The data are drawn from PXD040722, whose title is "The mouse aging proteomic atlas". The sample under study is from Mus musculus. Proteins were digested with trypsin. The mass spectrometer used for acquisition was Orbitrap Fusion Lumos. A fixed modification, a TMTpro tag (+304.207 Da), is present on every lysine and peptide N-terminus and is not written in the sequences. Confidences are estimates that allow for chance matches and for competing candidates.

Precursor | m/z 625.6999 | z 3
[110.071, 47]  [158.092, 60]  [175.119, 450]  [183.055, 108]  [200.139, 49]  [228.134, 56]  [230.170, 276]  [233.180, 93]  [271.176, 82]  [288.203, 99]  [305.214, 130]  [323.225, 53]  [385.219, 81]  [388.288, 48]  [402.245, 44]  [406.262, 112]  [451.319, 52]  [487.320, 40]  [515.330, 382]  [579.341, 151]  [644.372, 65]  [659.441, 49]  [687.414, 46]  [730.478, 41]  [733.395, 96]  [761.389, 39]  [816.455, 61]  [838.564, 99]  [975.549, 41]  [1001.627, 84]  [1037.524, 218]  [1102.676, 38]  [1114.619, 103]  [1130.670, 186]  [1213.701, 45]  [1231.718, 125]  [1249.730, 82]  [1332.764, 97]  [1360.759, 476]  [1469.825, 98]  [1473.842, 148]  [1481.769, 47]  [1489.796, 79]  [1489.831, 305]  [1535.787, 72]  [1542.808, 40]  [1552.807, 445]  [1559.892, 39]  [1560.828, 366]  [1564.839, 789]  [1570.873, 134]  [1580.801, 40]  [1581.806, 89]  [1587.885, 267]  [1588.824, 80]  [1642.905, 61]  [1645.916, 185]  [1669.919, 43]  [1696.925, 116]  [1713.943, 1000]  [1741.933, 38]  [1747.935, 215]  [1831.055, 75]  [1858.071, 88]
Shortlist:
* TKYETELNLR (confidence 99%)
Mods: only the fixed ones
Formula: C71[13C]14H141N17[15N]4O25
Calculated monoisotopic mass: 1874.0759 Da
Mass error: +1.1 ppm
Bond coverage: 9 of 9
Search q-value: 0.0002
Order not fixed by the main ion series: none
Assignments:
mz,ion
175.12,y1+
288.20,y2+
402.25,y3+
515.33,y4+
644.37,y5+
1037.52,y8+
1469.83,y9+
406.26,b1+
838.56,b2+
1001.63,b3+
1130.67,b4+
1231.72,b5+
1360.76,b6+
1473.84,b7+
1587.89,b8+
158.09,y1-NH3+
271.18,y2-NH3+
385.22,y3-NH3+
1213.70,b5-H2O+
1102.68,a4+
1332.76,a6+
1559.89,a8+
305.21,intact tag